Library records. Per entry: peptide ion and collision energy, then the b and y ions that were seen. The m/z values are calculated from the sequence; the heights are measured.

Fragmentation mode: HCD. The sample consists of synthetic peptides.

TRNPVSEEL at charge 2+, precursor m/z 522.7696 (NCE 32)
132.102|47 y1
235.130|2 b4++
258.156|9 b2
261.145|8 y2
284.664|3 b5++
328.180|5 b6++
372.199|26 b3
390.187|2 y3
392.701|2 b7++
457.222|2 b8++
469.252|5 b4
477.219|1 y4
568.320|76 b5
655.352|33 b6
673.340|2 y6
784.395|100 b7
787.383|1 y7
913.437|66 b8

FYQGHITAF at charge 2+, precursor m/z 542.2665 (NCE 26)
166.086|100 y1
237.123|48 y2
311.139|43 b2
317.143|1 b5++
338.171|7 y3
373.685|4 b6++
387.201|5 y7++
424.208|14 b7++
439.198|10 b3
459.727|18 b8++
468.732|13 y8++
496.219|1 b4
588.314|7 y5
633.278|16 b5
645.336|34 y6
746.362|24 b6
773.394|83 y7
847.410|43 b7
918.447|60 b8
936.457|29 y8

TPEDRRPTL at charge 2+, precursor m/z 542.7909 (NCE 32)
132.102|15 y1
199.108|11 b2
233.150|29 y2
321.706|100 y5++
330.202|16 y3
378.193|11 b6++
379.219|46 y6++
443.177|17 b4
443.741|9 y7++
477.244|13 b8++
492.267|21 y8++
642.405|19 y5
755.379|5 b6

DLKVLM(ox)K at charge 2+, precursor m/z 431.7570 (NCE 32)
147.113|71 y1
229.118|16 b2
294.148|47 y2
317.701|55 y5++
357.213|11 b3
374.243|49 y6++
407.232|50 y3
456.282|26 b4
506.301|100 y4
569.366|17 b5
634.396|86 y5

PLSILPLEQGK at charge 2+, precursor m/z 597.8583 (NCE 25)
147.113|1 y1
204.134|3 y2
211.144|44 b2
298.176|20 b3
332.193|5 y3
392.732|1 y7++
411.260|24 b4
461.235|3 y4
524.344|26 b5
549.332|1 y10++
574.320|2 y5
621.397|1 b6
671.372|94 y6
734.481|1 b7
784.456|40 y7
863.524|2 b8
897.540|16 y8
984.572|100 y9
991.582|1 b9
1048.604|1 b10
1097.656|12 y10